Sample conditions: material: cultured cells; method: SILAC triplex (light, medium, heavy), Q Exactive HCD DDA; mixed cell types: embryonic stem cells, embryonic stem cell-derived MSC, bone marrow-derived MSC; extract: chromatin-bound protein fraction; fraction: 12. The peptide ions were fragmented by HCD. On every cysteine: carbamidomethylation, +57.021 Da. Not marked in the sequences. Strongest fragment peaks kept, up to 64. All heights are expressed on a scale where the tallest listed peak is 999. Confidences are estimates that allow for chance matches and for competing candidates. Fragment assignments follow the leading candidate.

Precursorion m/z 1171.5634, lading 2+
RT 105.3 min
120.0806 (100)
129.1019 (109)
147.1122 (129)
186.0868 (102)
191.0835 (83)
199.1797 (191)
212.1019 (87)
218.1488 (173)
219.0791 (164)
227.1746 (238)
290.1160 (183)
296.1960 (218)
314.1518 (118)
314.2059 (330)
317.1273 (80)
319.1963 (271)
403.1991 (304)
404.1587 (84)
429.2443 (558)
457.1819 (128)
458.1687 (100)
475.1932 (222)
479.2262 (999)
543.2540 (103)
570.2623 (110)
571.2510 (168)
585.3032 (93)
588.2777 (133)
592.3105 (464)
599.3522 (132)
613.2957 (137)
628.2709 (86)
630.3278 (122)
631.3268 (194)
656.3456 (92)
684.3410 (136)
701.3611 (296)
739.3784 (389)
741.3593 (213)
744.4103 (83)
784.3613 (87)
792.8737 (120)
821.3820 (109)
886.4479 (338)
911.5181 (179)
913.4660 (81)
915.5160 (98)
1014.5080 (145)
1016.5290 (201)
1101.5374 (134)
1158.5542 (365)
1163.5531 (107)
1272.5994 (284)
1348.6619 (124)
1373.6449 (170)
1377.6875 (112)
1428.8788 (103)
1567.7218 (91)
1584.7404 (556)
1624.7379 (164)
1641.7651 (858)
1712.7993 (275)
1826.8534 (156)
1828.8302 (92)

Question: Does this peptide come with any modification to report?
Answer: No modification to report.

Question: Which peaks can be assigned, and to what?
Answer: [(147.1122, "y1"), (218.1488, "y2"), (319.1963, "y3"), (479.2262, "y4"), (592.3105, "y5"), (739.3784, "y6"), (886.4479, "y7"), (1014.5080, "y8"), (1101.5374, "y9"), (1158.5542, "y10"), (1272.5994, "y11"), (1373.6449, "y12"), (1584.7404, "y14"), (792.8737, "y14²⁺"), (1641.7651, "y15"), (821.3820, "y15²⁺"), (1712.7993, "y16"), (1826.8534, "y17"), (227.1746, "b2"), (314.2059, "b3"), (630.3278, "b6"), (701.3611, "b7"), (129.1019, "y1-H2O"), (1567.7218, "y14-NH3"), (784.3613, "y14-NH3²⁺"), (1624.7379, "y15-NH3"), (296.1960, "b3-H2O"), (613.2957, "b6-NH3"), (684.3410, "b7-NH3"), (741.3593, "b8-NH3"), (199.1797, "a2"), (186.0868, "internal AN"), (191.0835, "internal SM-CO"), (212.1019, "internal PN"), (219.0791, "internal SM"), (290.1160, "internal SMA"), (317.1273, "internal MAN"), (403.1991, "internal LSMA"), (404.1587, "internal SMAN"), (120.0806, "F immonium")]

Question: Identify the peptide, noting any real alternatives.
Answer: ILSMANAGPNTNGSQFFICTAK - 0.99

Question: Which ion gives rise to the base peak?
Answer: Peak at m/z 479.2262, assigned y4: the last 4 residues (CTAK), charge 1+.

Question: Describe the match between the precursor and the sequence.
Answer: Error in ppm: -3.1 (calculated m/z 1171.5670).